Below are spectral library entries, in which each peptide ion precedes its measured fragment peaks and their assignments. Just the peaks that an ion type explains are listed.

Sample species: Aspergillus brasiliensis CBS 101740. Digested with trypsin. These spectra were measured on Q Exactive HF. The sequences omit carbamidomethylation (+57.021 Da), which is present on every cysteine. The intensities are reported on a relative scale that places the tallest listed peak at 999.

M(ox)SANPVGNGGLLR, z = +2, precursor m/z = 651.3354
171.076 43 b2-CH4SO
175.119 106 y1
186.086 22 internal AN
207.079 102 a2
217.063 63 b2-H2O
235.074 447 b2
242.112 54 b3-CH4SO
255.108 45 internal SAN-H2O
271.179 18 y2-NH3
273.118 43 internal SAN
278.118 24 a3
288.100 45 b3-H2O
288.200 19 y2
306.110 180 b3
356.153 51 b4-CH4SO
392.161 40 a4
402.142 41 b4-H2O
403.127 39 b4-NH3
420.155 116 b4
441.760 106 y9 2+
500.185 21 b5-NH3
515.328 82 y5
629.371 58 y6
686.392 354 y7
785.460 108 y8
865.486 47 y9-NH3
882.513 999 y9
979.528 23 y10-NH3
996.553 282 y10
1067.593 103 y11
1154.629 26 y12
Chance of being right: 99%

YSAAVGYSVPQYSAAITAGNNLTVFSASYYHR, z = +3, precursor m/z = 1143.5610
304.128 380 b3-H2O
312.179 172 y2
322.140 313 b3
329.182 173 internal NLT
365.178 154 a4
389.181 355 internal PQY
393.175 618 b4
447.220 185 internal YSVP
475.244 183 y3
476.211 171 internal PQYS
618.285 330 internal PQYSAA
725.343 148 y5
796.362 133 y6
883.404 267 y7
1030.468 504 y8
1129.548 298 y9
1230.578 488 y10
1257.602 278 y23-NH3 2+
1266.115 999 y23 2+
1343.682 127 y11
1457.705 155 y12
1469.210 281 y27 2+
1571.729 168 y13
1628.782 626 b16
1699.807 271 y15
1800.867 782 b18
Chance of being right: 99%

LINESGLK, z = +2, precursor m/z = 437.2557
84.081 92 imm. K-NH3
86.097 999 imm. L/I
129.102 159 y1-H2O
130.086 52 y1-NH3
147.112 74 y1
199.180 566 a2
260.199 42 y2
317.219 57 y3
404.248 119 y4
533.285 55 y5
630.309 53 y6-NH3
647.332 288 y6
760.419 47 y7
Chance of being right: 99%